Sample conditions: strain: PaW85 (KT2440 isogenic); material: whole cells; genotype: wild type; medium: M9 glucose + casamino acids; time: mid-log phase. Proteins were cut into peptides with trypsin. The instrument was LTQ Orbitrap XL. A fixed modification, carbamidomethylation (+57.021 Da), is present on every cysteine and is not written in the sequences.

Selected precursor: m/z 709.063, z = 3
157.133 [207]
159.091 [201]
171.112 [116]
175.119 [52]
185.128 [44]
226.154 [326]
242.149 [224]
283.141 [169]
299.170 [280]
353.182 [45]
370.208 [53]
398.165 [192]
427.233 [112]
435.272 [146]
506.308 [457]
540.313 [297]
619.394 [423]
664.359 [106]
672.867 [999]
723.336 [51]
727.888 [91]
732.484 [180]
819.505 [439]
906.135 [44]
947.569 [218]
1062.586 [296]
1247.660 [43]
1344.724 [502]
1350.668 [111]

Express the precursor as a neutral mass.
Computed: 2124.167 Da. Method: (m/z − 1.00728) × 3.

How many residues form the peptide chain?
It has 20 residues.

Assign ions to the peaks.
LA-28 internal 157.133
b2 171.112
y1 175.119
LA internal 185.128
LQ internal 242.149
QPG internal 283.141
b3 299.170
b4-17 353.182
b4 370.208
PGQD internal 398.165
b5 427.233
y3 435.272
y4 506.308
b6 540.313
y5 619.394
y12-17^2 664.359
y12^2 672.867
y13-18^2 727.888
y6 732.484
y7 819.505
y8 947.569
y9 1062.586
y11 1247.660
y12 1344.724

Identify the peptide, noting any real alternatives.
#1 AVQAGILQPGQDQSLLAFLR 0.99

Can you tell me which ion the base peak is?
It is y12^2 at m/z 672.867: the last 12 residues (PGQDQSLLAFLR), charge 2+.

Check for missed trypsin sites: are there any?
Missed cleavages: none.